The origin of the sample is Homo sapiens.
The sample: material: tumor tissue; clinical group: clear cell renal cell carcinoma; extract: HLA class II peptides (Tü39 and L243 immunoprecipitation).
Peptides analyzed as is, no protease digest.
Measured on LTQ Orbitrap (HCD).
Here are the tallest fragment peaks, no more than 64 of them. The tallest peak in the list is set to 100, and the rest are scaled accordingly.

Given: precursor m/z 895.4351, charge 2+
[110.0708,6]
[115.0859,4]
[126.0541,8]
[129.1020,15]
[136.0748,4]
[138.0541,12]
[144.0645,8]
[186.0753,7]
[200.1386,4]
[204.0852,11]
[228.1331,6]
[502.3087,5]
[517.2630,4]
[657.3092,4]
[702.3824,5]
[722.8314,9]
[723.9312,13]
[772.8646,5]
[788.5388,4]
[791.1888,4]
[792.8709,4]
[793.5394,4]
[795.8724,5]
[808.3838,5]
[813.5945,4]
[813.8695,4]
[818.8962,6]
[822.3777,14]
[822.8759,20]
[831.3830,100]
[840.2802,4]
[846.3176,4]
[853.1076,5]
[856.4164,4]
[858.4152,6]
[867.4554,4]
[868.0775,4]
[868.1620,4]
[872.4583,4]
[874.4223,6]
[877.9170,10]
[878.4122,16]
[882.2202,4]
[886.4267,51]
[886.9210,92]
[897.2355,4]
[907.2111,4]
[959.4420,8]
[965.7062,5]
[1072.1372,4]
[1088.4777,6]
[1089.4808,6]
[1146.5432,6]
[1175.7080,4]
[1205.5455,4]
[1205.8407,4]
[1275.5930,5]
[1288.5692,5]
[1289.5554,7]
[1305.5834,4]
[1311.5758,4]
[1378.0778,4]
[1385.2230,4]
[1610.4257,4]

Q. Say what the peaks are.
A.
129.1020	y1-H2O
200.1386	a2
228.1331	b2
502.3087	y4
702.3824	y6
722.8314	b11++
772.8646	y12-H2O++
813.8695	b13-NH3++
822.3777	b13++
822.8759	b13++ 13C
886.4267	parent-H2O++
886.9210	parent-NH3++
959.4420	b7
1088.4777	b8
1089.4808	b8 13C
1146.5432	y9
1275.5930	y10
1288.5692	b10

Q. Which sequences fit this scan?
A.
- QVMREWEEAERQAK	high, 99%